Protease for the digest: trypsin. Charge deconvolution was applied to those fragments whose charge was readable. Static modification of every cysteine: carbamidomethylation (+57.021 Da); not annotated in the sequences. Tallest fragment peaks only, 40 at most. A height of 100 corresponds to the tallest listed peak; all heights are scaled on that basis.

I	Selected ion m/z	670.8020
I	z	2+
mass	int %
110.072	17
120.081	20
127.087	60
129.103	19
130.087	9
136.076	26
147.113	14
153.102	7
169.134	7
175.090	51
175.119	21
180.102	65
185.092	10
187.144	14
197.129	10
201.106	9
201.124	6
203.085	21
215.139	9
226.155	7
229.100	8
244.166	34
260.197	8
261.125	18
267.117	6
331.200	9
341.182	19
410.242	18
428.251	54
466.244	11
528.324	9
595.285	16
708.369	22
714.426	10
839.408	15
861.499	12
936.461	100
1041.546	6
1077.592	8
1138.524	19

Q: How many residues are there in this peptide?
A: 11 amino acid residues.

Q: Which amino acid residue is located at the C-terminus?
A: Arginine, written R.

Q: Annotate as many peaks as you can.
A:
y1	175.119
y3	466.244
y4	595.285
y5	708.369
y6	839.408
y7	936.461
y9	1138.524
b2	203.085
a2	175.090
imm. Y	136.076

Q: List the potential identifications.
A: {"AMSDPMLEQYR": 0.99}

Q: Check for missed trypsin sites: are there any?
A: There are none.